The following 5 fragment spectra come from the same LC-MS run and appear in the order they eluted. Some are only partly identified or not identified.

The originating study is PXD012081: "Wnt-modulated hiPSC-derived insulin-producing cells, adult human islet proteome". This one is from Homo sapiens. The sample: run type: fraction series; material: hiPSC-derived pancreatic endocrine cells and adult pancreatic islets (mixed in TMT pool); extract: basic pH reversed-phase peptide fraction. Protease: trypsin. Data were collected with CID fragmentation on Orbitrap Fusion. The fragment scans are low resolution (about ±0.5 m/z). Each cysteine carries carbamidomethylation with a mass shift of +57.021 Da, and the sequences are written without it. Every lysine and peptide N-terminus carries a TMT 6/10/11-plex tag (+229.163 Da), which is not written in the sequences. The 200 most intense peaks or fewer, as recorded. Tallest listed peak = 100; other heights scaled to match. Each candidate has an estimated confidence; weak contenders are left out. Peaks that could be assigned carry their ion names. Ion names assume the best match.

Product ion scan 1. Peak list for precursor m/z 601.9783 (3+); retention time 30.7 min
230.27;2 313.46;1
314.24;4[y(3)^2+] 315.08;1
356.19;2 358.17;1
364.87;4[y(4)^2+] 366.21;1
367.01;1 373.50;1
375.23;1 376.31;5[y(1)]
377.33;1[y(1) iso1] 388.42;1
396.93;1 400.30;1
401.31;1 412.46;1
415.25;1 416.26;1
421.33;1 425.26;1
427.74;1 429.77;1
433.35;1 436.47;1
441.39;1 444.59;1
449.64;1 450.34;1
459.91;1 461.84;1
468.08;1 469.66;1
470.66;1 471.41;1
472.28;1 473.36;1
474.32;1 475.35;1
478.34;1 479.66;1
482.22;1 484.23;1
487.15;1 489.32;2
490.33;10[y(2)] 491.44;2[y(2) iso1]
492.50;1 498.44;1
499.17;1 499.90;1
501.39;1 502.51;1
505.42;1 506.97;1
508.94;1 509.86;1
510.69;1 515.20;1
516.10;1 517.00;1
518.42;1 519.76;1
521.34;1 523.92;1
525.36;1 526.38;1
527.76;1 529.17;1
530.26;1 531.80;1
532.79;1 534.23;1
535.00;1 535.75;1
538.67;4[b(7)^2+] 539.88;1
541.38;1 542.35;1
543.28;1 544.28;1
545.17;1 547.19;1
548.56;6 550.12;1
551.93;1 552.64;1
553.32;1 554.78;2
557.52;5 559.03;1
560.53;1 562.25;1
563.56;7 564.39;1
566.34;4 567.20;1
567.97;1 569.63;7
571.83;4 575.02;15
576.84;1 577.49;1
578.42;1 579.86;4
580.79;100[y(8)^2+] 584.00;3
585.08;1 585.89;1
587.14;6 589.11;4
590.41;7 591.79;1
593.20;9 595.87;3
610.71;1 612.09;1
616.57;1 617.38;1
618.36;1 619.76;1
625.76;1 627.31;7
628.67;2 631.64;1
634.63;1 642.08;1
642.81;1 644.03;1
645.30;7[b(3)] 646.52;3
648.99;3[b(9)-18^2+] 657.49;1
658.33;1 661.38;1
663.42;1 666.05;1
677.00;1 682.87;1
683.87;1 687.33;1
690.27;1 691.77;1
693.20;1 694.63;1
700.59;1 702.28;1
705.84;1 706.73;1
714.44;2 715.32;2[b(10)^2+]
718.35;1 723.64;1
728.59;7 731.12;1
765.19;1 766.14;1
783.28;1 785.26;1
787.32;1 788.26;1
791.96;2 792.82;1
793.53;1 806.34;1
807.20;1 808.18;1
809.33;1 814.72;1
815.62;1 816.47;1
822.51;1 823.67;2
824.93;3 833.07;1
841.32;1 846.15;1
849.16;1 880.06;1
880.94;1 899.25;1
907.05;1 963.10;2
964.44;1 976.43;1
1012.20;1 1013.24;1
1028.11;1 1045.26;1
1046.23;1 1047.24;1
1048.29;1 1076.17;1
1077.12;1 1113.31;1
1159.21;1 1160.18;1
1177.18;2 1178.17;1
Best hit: WNDM[Oxidation]GNITHNK - 0.99
Precursor mass error: -0.5 ppm | Bond coverage: 5 of 10

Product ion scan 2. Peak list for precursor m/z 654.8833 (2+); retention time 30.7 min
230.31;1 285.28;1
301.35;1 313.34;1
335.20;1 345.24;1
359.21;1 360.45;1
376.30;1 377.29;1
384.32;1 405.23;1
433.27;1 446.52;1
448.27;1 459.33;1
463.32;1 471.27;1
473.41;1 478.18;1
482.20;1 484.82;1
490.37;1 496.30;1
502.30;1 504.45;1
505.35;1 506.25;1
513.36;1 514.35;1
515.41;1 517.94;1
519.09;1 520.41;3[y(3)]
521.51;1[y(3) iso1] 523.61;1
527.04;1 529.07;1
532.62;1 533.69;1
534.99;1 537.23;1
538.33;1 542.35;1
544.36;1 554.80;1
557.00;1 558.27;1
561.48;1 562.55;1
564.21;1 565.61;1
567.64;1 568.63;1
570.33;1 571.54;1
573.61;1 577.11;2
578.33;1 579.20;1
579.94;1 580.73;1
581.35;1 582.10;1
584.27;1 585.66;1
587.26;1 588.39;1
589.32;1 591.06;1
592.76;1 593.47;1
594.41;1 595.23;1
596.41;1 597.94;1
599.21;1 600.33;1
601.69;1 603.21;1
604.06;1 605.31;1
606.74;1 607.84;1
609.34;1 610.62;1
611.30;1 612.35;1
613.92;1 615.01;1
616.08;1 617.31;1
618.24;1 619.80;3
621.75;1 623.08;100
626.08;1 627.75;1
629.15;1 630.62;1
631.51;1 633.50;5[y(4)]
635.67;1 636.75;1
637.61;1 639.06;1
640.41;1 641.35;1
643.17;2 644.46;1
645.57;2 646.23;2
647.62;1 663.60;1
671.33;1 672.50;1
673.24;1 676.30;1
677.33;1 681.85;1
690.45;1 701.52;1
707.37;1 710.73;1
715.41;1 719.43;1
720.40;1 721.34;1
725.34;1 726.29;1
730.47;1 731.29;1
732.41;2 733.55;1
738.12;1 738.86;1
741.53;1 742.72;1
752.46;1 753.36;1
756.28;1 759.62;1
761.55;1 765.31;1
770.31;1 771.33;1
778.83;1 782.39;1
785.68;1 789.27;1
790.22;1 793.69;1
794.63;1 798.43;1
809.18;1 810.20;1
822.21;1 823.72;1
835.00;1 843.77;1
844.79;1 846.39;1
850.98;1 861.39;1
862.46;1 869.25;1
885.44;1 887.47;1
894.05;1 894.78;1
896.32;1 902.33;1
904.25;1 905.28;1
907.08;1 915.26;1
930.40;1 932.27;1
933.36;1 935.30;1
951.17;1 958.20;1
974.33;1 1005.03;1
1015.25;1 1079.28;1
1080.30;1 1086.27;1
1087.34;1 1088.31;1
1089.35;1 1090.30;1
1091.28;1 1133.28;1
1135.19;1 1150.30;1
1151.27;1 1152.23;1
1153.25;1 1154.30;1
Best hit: M[Oxidation]AEVIGSK - 0.90
Precursor mass error: -0.3 ppm | Bond coverage: 2 of 7

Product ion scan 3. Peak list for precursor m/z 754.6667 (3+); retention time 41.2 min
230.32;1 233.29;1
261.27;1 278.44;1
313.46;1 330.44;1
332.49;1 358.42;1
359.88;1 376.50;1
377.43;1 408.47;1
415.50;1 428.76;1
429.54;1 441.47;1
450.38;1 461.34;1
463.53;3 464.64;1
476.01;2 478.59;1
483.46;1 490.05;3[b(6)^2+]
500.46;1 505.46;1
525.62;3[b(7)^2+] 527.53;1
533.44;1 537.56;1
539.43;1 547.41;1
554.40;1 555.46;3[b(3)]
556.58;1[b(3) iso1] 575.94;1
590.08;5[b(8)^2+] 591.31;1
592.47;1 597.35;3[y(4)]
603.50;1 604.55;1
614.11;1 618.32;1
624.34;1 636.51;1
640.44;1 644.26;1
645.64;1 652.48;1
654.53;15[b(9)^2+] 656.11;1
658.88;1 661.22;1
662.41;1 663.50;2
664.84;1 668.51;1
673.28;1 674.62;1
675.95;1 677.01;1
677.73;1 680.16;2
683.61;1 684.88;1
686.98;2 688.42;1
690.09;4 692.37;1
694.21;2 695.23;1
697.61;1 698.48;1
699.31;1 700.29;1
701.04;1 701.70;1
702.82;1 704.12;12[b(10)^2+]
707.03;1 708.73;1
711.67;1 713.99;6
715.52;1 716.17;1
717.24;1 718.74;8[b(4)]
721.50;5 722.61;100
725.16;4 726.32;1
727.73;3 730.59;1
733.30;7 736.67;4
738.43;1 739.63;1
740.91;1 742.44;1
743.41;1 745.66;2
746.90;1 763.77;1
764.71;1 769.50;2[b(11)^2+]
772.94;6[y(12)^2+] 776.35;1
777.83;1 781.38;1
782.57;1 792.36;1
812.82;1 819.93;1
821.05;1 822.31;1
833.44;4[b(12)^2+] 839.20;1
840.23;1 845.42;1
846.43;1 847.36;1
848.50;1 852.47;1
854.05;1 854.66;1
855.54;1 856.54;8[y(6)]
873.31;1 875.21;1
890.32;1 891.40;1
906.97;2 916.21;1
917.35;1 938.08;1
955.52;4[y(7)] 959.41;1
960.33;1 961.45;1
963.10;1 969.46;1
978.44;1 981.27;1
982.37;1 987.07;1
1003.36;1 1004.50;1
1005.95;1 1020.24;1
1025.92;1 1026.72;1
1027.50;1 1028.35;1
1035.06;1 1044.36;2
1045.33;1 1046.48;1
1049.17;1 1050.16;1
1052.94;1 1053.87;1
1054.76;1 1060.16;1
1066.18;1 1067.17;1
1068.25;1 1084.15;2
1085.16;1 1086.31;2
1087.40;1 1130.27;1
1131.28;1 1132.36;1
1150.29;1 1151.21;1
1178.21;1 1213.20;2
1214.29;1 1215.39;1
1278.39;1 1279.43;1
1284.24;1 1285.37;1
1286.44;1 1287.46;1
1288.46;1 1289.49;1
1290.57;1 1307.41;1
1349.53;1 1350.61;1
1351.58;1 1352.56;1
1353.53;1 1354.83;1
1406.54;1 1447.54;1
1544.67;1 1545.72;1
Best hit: TSHYPYAEEVMQM[Oxidation]CDR - 0.99
Precursor mass error: +1.3 ppm | Bond coverage: 9 of 15

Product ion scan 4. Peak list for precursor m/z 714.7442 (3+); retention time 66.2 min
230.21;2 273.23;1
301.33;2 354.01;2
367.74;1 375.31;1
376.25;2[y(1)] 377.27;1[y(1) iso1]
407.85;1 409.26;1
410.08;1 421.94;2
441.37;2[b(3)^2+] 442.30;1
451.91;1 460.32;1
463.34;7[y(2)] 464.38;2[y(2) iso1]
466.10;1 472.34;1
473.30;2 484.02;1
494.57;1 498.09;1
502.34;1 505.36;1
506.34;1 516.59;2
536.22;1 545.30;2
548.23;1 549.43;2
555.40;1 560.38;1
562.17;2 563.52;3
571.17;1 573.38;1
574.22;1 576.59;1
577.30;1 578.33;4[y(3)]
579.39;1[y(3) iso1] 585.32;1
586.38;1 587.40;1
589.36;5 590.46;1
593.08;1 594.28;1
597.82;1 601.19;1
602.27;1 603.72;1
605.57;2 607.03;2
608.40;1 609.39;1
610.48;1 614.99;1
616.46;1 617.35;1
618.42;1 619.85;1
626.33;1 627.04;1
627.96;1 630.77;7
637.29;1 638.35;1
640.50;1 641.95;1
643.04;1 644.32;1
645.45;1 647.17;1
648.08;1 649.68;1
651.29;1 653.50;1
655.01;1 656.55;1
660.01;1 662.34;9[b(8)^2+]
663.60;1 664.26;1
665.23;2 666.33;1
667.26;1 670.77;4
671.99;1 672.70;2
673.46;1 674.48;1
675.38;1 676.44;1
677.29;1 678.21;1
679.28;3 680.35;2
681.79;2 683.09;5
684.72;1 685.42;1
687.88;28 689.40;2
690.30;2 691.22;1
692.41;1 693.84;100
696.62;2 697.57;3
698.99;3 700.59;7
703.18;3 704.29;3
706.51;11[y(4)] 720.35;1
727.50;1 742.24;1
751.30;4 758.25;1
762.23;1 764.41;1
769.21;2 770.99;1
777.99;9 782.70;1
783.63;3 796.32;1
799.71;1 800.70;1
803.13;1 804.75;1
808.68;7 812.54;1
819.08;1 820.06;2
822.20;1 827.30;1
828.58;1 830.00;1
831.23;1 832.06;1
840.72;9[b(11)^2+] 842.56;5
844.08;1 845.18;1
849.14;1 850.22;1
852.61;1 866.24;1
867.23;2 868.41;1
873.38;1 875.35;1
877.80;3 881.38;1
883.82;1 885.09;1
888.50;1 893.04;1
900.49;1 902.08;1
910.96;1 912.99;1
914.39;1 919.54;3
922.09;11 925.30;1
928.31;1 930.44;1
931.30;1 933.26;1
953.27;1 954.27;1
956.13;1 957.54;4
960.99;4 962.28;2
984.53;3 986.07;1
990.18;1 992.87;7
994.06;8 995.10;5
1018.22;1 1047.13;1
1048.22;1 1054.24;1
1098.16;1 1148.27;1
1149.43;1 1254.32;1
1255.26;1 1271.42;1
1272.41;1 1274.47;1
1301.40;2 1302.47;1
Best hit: KFM[Oxidation]ITGGNLQDSK - 0.99
Precursor mass error: -0.7 ppm | Bond coverage: 6 of 12

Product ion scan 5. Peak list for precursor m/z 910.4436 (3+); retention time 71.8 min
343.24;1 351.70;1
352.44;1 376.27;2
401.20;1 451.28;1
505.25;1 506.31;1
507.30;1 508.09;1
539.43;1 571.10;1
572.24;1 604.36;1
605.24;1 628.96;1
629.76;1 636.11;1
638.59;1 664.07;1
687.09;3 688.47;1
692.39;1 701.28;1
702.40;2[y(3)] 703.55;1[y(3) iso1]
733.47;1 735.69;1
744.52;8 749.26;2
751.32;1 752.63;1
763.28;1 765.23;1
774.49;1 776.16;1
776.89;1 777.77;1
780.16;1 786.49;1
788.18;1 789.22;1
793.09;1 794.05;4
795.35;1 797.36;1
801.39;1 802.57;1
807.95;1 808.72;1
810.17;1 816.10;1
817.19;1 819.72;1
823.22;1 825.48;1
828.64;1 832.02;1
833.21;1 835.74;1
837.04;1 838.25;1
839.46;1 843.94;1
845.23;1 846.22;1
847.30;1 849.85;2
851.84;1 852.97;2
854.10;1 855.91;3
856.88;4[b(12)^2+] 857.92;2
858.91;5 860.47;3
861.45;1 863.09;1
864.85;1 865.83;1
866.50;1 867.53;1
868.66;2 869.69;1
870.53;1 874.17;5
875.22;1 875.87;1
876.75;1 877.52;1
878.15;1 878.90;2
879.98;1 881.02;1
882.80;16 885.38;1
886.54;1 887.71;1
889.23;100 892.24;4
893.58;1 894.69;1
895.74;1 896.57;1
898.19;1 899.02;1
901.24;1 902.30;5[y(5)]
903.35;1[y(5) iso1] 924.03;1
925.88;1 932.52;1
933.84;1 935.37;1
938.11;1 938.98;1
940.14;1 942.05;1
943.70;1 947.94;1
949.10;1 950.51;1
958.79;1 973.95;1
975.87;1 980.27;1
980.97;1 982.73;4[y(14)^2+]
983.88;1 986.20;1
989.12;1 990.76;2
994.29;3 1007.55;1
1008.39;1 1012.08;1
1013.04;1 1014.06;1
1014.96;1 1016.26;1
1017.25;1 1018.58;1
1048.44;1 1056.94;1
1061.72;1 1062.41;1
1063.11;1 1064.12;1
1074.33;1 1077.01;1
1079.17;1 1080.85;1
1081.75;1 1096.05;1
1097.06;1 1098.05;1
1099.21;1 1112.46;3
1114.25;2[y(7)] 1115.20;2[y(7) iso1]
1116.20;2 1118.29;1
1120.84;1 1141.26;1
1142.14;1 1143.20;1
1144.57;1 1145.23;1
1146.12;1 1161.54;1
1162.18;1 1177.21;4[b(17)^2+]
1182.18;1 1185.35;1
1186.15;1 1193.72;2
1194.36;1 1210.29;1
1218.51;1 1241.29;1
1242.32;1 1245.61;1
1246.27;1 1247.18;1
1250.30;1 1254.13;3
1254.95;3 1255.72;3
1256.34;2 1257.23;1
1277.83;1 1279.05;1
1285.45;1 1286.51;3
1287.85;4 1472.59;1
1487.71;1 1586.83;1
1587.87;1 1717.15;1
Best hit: LM[Oxidation]CDNAMTYNRPDTVYYK - 0.70; LMCDNAM[Oxidation]TYNRPDTVYYK - 0.20
Too few site-determining ions to place the modification firmly.